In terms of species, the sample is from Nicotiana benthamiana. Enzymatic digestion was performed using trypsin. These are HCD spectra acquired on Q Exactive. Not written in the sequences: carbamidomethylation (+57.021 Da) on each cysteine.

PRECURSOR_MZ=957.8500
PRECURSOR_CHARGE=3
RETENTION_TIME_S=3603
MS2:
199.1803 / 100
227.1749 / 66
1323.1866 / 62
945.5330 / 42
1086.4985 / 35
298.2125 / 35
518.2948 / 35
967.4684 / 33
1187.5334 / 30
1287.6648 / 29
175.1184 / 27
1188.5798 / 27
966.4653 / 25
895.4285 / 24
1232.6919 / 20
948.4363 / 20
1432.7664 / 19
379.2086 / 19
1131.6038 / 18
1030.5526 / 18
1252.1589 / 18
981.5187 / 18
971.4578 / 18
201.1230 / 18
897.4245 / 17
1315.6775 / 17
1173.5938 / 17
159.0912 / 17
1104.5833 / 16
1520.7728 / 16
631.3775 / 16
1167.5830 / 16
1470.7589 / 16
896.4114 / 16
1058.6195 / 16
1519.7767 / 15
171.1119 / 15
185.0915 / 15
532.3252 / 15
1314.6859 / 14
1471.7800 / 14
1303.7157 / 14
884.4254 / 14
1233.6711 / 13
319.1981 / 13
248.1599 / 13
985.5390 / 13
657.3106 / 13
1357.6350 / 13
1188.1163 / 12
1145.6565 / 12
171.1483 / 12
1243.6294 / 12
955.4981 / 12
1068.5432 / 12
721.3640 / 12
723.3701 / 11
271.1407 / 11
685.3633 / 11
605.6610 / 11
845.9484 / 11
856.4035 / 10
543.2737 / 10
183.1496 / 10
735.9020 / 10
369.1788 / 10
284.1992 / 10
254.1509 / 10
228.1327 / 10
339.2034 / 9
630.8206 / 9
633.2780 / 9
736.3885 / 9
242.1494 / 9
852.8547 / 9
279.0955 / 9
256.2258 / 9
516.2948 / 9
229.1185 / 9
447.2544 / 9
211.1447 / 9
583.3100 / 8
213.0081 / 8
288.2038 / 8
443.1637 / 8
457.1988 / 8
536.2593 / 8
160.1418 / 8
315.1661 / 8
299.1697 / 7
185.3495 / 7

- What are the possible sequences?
  LIAAQDSLVEAAKEEASSISNIIAQATK (99%)

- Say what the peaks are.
  a2 199.18
b2 227.17
y2 248.16
AAQ internal 271.14
b3 298.21
ISN internal 315.17
y3 319.20
y4 447.25
y5 518.29
y6 631.38
y9 945.53
b19-NH3++ 955.50
y20++ 1030.55
y10 1058.62
y11 1145.66
y23++ 1188.12
y12 1232.69
y24-NH3++ 1243.63
y24++ 1252.16
y25++ 1287.66
y13 1303.72
y26-NH3++ 1314.69
y26++ 1323.19
y14 1432.77

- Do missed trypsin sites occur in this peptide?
  1, after K13.

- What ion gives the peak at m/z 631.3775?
  m/z: 631.3775 | Ion: y6 | Description: the last 6 residues (IAQATK), charge 1+

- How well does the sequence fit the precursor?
  The mass error is +1.6 ppm, as the calculated m/z is 957.8485.